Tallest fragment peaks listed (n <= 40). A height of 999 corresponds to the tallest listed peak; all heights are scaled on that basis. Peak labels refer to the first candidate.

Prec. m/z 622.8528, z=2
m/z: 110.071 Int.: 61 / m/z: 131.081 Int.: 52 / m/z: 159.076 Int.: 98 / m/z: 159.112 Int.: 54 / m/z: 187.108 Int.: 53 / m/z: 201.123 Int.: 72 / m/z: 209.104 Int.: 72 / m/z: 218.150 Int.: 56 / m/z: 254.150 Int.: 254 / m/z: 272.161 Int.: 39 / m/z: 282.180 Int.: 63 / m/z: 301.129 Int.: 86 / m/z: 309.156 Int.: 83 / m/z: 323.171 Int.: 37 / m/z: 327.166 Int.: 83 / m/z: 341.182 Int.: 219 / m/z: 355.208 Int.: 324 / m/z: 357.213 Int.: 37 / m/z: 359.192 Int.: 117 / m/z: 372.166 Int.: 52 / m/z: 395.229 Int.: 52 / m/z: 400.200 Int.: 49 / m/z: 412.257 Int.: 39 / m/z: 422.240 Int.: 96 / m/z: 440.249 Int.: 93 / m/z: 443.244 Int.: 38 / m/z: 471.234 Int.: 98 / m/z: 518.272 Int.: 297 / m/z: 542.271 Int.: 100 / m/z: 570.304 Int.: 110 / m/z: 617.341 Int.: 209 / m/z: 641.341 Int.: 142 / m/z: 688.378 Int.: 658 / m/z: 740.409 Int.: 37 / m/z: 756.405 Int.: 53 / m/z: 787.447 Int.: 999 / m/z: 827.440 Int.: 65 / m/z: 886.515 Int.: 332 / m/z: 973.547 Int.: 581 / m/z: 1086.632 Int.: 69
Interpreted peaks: {"y2": 218.150, "y3": 355.208, "y4": 518.272, "y5": 617.341, "y6": 688.378, "y7": 787.447, "y8": 886.515, "y9": 973.547, "y10": 1086.632, "b2": 159.076, "b3": 272.161, "b4": 359.192, "y2-NH3": 201.123, "b3-H2O": 254.150, "b4-H2O": 341.182, "b5-H2O": 440.249, "a2": 131.081, "internal-SV-CO": 159.112, "internal-SV": 187.108, "internal-HA": 209.104, "internal-YH": 301.129, "internal-SVVA": 357.213, "internal-YHA": 372.166, "internal-VYH": 400.200, "internal-AVYH": 471.234, "imm. H": 110.071}
Peptide: GTLSVVAVYHAK
Assignment confidence: very strong
Formula: C57H93N15O16 | Mass error: -1.1 ppm | Intensity explained: 83% | Backbone bonds with an ion: 9 of 11 | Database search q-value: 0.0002 | Measured neutral mass: 1243.691 Da

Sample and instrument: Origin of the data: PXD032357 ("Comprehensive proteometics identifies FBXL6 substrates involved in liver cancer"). Taxon: Mus musculus. Experimental condition: material: liver tissue; health: hepatocellular carcinoma. Digest: trypsin. The instrument was Orbitrap Fusion, and the fragmentation method was HCD.